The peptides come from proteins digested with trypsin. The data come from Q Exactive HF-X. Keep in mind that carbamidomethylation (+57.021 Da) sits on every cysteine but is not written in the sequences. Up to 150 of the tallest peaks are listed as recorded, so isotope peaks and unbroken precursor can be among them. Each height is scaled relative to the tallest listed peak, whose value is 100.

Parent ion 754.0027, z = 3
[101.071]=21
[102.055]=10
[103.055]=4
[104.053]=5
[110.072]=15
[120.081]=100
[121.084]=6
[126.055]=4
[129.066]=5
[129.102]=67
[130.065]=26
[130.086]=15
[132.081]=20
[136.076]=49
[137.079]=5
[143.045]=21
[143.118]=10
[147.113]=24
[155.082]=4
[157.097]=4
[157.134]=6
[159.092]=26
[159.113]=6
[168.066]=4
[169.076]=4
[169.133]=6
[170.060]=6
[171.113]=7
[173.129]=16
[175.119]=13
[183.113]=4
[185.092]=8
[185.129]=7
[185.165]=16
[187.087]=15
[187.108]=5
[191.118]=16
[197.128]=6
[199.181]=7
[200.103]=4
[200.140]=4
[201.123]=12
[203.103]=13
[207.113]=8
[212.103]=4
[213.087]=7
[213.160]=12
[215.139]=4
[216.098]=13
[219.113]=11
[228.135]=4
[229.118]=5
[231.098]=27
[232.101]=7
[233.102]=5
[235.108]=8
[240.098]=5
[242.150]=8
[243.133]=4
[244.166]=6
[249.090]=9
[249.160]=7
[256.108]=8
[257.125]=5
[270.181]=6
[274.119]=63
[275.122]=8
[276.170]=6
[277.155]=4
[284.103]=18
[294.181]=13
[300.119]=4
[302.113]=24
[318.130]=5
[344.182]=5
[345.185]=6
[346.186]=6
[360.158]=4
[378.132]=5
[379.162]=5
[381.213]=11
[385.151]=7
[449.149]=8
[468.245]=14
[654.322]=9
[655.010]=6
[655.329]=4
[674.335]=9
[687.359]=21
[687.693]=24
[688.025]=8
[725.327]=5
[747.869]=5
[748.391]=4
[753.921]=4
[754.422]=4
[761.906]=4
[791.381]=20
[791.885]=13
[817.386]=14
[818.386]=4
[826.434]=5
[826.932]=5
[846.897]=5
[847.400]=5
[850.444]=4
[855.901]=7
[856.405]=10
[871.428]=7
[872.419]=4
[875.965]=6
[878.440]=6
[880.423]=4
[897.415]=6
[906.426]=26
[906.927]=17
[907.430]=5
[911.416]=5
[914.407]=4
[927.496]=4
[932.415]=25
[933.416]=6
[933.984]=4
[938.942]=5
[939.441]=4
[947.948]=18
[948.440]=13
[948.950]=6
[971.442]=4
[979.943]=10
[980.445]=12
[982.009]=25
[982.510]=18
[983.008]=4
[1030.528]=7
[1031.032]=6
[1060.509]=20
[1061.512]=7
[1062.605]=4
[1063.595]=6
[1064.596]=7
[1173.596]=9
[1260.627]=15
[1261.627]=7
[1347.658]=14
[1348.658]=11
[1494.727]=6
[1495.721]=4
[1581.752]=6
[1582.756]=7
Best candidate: DWM[Oxidation]TESFSSLKDYWSSFK
ID confidence: almost certain, 99%
Monoisotopic mass: 2258.9830 Da
Explained intensity: 59%
Cleavages seen: 16 of 17
Stretches of unproven order: D1-W2
Ions assigned:
m/z 102.055: Imm-E
m/z 104.053: Imm-M
m/z 120.081: Imm-F
m/z 121.084: Imm-F iso1
m/z 129.102: y1-18
m/z 130.086: y1-17
m/z 136.076: Imm-Y
m/z 137.079: Imm-Y iso1
m/z 147.113: y1
m/z 159.092: Imm-W
m/z 173.129: int(SL-28)
m/z 183.113: int(SL-18)
m/z 201.123: int(SL)
m/z 203.103: int(TE-28)
m/z 207.113: int(SF-28)
m/z 213.087: int(TE-18)
m/z 231.098: int(TE)
m/z 232.101: int(TE) iso1
m/z 235.108: int(SF)
m/z 249.090: int(M[Oxidation]T)
m/z 274.119: a2
m/z 275.122: a2 iso1
m/z 276.170: y2-18
m/z 277.155: y2-17
m/z 284.103: b2-18
m/z 294.181: y2
m/z 300.119: int(TES-18)
m/z 302.113: b2
m/z 318.130: int(TES)
m/z 378.132: int(M[Oxidation]TE)
m/z 381.213: y3
m/z 385.151: b3-64
m/z 449.149: b3
m/z 468.245: y4
m/z 654.322: y5
m/z 655.329: y5 iso1
m/z 674.335: y11^2
m/z 747.869: y12^2
m/z 791.381: y13^2
m/z 791.885: y13^2 iso1
m/z 817.386: y6
m/z 818.386: y6 iso1
m/z 846.897: y14-18^2
m/z 847.400: y14-18^2 iso1
m/z 855.901: y14^2
m/z 856.405: y14^2 iso1
m/z 897.415: y15-18^2
m/z 906.426: y15^2
m/z 906.927: y15^2 iso1
m/z 907.430: y15^2 iso2
m/z 914.407: y7-18
m/z 932.415: y7
m/z 933.416: y7 iso1
m/z 947.948: y16-64^2
m/z 979.943: y16^2
m/z 980.445: y16^2 iso1
m/z 1060.509: y8
m/z 1061.512: y8 iso1
m/z 1173.596: y9
m/z 1260.627: y10
m/z 1261.627: y10 iso1
m/z 1347.658: y11
m/z 1348.658: y11 iso1
m/z 1494.727: y12
m/z 1495.721: y12 iso1
m/z 1581.752: y13
m/z 1582.756: y13 iso1